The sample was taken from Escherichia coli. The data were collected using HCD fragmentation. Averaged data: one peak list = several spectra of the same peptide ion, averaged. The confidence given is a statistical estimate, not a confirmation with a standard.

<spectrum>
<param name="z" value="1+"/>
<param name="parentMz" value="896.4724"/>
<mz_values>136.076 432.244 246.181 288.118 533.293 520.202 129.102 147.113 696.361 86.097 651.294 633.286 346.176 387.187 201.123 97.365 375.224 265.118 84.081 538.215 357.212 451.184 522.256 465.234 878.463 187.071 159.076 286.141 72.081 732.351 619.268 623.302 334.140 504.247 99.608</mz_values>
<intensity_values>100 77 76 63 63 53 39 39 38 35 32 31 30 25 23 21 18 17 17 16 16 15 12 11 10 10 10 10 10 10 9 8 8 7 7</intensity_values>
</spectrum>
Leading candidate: LSYTGEVK (confident)
Bond coverage: 6 of 7; Source protein: Transaldolase B (talB, P0A870); Protein's organism: Escherichia coli
Peaks accounted for: 136.08: immonium Y; 432.24: y4; 246.18: y2; 288.12: internal-TGE; 533.29: y5; 129.10: y1-H2O; 147.11: y1; 696.36: y6; 86.10: immonium L/I; 651.29: b6; 633.29: b6-H2O; 387.19: internal-TGEV; 201.12: b2; 375.22: y3; 265.12: internal-YT; 84.08: immonium K-NH3; 357.21: y3-H2O; 451.18: internal-YTGE; 522.26: b5; 465.23: b4; 878.46: precursor-H2O; 187.07: internal-GE; 159.08: internal-TG; 286.14: internal-GEV; 72.08: immonium V; 732.35: b7-H2O; 623.30: a6; 504.25: b5-H2O